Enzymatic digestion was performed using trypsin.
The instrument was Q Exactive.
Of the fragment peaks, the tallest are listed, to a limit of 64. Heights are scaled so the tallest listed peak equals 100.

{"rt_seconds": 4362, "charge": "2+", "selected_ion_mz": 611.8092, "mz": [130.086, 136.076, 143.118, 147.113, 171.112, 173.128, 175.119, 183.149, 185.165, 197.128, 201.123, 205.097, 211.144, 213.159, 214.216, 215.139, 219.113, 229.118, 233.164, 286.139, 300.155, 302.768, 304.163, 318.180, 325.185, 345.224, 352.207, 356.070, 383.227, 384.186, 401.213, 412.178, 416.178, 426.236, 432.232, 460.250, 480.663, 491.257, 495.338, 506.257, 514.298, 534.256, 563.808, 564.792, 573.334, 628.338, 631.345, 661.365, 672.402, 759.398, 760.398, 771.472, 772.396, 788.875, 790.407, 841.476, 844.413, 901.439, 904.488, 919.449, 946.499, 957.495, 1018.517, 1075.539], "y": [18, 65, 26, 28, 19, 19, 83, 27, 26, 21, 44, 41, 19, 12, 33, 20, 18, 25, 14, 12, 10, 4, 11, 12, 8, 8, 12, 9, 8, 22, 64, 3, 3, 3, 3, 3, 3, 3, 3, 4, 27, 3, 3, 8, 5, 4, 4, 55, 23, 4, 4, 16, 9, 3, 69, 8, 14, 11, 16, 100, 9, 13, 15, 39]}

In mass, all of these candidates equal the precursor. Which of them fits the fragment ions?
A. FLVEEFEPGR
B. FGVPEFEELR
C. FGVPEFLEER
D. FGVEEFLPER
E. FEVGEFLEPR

D; FGVEEFLPER.

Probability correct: 0.99
Labelled peaks:
175.119	y1
401.213	y3
514.298	y4
661.365	y5
790.407	y6
1018.517	y8
1075.539	y9
205.097	b2
304.163	b3
919.449	b8
384.186	y3-NH3
772.396	y6-H2O
901.439	b8-H2O
183.149	int(LP-CO)
201.123	int(VE-CO)
211.144	int(LP)
229.118	int(VE)
286.139	int(GVE)